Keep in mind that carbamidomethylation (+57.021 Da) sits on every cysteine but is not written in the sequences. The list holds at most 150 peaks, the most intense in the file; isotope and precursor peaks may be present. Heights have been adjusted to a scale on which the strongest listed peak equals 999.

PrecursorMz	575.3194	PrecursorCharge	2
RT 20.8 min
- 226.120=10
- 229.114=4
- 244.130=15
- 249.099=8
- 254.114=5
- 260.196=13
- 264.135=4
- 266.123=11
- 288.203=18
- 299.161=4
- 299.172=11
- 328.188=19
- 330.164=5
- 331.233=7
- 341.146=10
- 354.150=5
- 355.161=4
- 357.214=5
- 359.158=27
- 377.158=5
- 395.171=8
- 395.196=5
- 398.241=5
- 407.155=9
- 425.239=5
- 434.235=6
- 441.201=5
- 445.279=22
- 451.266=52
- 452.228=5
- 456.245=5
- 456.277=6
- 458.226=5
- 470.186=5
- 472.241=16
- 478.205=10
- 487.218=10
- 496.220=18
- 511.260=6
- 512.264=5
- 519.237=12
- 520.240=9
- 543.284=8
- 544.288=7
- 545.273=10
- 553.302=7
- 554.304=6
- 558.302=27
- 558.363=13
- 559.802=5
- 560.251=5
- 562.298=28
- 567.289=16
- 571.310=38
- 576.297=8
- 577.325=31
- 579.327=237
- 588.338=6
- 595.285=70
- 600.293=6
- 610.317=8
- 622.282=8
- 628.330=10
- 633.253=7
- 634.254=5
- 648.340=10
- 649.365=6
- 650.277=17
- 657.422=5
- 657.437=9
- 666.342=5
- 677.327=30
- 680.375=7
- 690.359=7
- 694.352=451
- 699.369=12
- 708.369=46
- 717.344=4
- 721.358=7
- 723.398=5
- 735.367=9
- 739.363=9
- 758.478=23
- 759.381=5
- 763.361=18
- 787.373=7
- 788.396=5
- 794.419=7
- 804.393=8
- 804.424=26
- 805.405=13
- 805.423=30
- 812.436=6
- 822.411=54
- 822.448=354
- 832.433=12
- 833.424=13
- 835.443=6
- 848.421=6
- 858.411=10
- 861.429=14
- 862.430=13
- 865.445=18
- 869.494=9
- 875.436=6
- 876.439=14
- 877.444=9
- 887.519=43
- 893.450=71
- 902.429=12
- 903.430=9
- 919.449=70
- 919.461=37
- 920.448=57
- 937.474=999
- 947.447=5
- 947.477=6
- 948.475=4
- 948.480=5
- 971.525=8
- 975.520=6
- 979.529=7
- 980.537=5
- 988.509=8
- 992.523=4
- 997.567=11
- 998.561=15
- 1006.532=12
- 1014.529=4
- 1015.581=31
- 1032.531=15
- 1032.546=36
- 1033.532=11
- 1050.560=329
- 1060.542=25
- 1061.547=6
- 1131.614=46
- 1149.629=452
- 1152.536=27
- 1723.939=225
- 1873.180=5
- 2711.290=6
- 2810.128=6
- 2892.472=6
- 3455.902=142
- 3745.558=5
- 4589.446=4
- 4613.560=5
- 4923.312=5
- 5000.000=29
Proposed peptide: VIDKDQYLR - confident
Chemical formula: C51H84N14O16; Theoretical neutral mass: 1148.6190 Da; Precursor error: +4.6 ppm; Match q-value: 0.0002
Identified fragments: 244.130 internal DK, 288.203 y2, 328.188 b3, 357.214 internal IDK, 359.158 internal DKD, 407.155 internal DQY, 434.235 y3-NH3, 451.266 y3, 472.241 internal IDKD, 487.218 internal DKDQ, 520.240 internal DQYL, 553.302 b5-H2O, 562.298 y4-NH3, 571.310 b5, 579.327 y4, 677.327 y5-NH3, 694.352 y5, 699.369 b6, 805.423 y6-NH3, 822.448 y6, 919.461 y7-H2O, 937.474 y7, 975.520 b8, 1032.546 y8-H2O, 1050.560 y8, 1149.629 precursor

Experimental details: The sample was prepared from Adineta vaga. Experimental condition: material: whole animal soluble protein extract. Digestion protease: trypsin. Analysis was carried out on timsTOF Pro.